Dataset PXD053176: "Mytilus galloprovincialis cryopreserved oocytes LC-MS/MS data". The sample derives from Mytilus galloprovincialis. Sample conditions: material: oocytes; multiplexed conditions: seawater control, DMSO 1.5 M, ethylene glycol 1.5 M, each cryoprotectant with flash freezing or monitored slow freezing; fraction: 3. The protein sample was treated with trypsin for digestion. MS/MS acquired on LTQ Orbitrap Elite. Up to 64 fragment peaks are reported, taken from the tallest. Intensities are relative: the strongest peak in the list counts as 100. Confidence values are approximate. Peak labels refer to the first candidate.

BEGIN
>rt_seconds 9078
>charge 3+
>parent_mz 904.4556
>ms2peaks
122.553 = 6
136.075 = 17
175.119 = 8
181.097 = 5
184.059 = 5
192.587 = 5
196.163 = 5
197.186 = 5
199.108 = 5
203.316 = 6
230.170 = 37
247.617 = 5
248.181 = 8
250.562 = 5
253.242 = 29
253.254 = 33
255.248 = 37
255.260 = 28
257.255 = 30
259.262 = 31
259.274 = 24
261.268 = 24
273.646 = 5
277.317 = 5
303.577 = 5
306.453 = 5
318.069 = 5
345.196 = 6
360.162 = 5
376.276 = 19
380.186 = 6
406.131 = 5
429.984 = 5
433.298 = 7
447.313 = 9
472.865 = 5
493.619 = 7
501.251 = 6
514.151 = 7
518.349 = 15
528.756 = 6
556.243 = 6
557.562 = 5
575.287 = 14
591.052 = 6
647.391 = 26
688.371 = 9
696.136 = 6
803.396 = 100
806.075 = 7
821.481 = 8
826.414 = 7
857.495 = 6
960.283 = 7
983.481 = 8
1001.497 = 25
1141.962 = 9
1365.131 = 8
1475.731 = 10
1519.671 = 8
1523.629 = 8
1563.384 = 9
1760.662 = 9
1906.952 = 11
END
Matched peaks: 376.276 (y1), 447.313 (y2), 518.349 (y3), 647.391 (y4), 345.196 (b1), 575.287 (b3), 688.371 (b4), 803.396 (b5), 1001.497 (b7), 857.495 (y6-H2O), 983.481 (b7-H2O), 136.075 (immonium Y), 230.170 (intact tag)
Interpretation: [+229.1629]-DTELDPTMLAGYNADEVEAAK[+229.1629]
Reliability: 0.90
PTMs: a TMT 6/10/11-plex tag on the N-terminus and a TMT 6/10/11-plex tag on K21 | Calculated monoisotopic mass: 2710.3413 Da | Error: +1.3 ppm | Explained intensity: 36% | Bond coverage: 9 of 20 | From protein: Uncharacterized protein (MGAL_10B045582, A0A8B6F658) | Protein positions: 73-93 | Measured neutral mass: 2710.345 Da | Residues whose order the peaks leave open: T2-E3, P6-T7, M8-V17